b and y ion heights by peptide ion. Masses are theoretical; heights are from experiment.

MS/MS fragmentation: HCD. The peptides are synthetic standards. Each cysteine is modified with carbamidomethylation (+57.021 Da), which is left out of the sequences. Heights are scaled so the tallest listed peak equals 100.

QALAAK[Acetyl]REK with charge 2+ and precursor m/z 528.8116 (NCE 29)
147.113 30 = y1
200.103 46 = b2
276.155 5 = y2
313.187 41 = b3
337.203 4 = y5(2+)
372.722 26 = y6(2+)
384.224 9 = b4
429.264 53 = y7(2+)
432.257 13 = y3
455.261 4 = b5
455.759 27 = b8(2+)
464.782 18 = y8(2+)
602.362 29 = y4
673.399 64 = y5
744.436 100 = y6
857.520 87 = y7
910.510 10 = b8
928.557 17 = y8

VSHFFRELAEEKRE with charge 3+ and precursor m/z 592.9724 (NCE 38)
148.060 4 = y1
187.108 4 = b2
304.162 4 = y2
324.167 8 = b3
381.193 2 = y6(2+)
432.257 25 = y3
452.227 3 = b7(2+)
508.769 1 = b8(2+)
544.288 2 = b9(2+)
561.299 10 = y4
580.307 8 = y9(2+)
653.841 41 = y10(2+)
673.330 1 = b11(2+)
690.342 10 = y5
727.375 100 = y11(2+)
761.379 12 = y6
795.905 22 = y12(2+)
839.421 22 = y13(2+)
874.463 5 = y7
1003.505 5 = y8

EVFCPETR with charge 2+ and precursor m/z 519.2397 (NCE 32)
175.119 4 = y1
229.118 13 = b2
251.635 4 = y4(2+)
276.167 17 = y2
331.650 9 = y5(2+)
376.187 2 = b3
405.184 3 = y6(2+)
502.262 100 = y4
662.293 31 = y5
809.361 49 = y6

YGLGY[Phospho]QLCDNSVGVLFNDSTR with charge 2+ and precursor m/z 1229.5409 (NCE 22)
175.119 10 = y1
276.167 5 = y2
363.199 23 = y3
478.226 10 = y4
592.269 27 = y5
634.227 11 = b5
739.337 55 = y6
762.286 14 = b6
852.421 100 = y7
875.370 21 = b7
951.489 10 = y8
1008.511 88 = y9
1035.401 14 = b8
1062.956 13 = y18(2+)
1107.579 20 = y10
1119.499 12 = y19(2+)
1148.009 5 = y20(2+)
1150.427 25 = b9
1194.611 19 = y11
1264.470 9 = b10
1308.654 17 = y12
1351.502 4 = b11
1423.681 10 = y13
1450.571 23 = b12
1507.592 4 = b13
1583.712 12 = y14
1606.661 20 = b14
1719.745 6 = b15

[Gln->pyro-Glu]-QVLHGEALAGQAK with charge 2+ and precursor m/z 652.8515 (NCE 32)
147.113 54 = y1
218.150 79 = y2
346.208 11 = y3
403.230 43 = y4
416.222 5 = b8(2+)
451.740 11 = b9(2+)
461.251 64 = b4
474.267 33 = y5
480.251 8 = b10(2+)
491.259 100 = y10(2+)
518.272 23 = b5
547.801 15 = y11(2+)
579.799 3 = b12(2+)
587.351 16 = y6
647.315 46 = b6
658.388 23 = y7
718.352 68 = b7
787.431 13 = y8
831.436 57 = b8
844.452 81 = y9
902.473 36 = b9
959.495 21 = b10
981.511 15 = y10
1087.553 23 = b11
1158.590 10 = b12

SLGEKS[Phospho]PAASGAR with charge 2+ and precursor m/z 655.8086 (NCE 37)
175.119 11 = y1
201.123 13 = b2
258.145 18 = b3
303.178 3 = y3
315.172 6 = y7(2+)
387.187 7 = b4
390.210 10 = y4
461.247 8 = y5
462.719 7 = y9(2+)
515.282 3 = b5
532.284 6 = y6
555.751 8 = y11(2+)
612.293 6 = y12(2+)
629.337 100 = y7
796.335 5 = y8
924.430 3 = y9

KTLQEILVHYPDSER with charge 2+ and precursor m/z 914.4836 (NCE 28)
175.119 24 = y1
391.194 40 = y3
600.335 18 = b5
603.273 71 = y5
713.419 23 = b6
743.370 10 = y12(2+)
766.337 54 = y6
799.912 53 = y13(2+)
826.503 29 = b7
850.436 44 = y14(2+)
903.396 100 = y7
925.572 59 = b8
1002.464 80 = y8
1062.631 28 = b9
1115.548 64 = y9
1225.694 30 = b10
1228.632 39 = y10
1357.675 15 = y11
1437.774 20 = b12
1485.733 13 = y12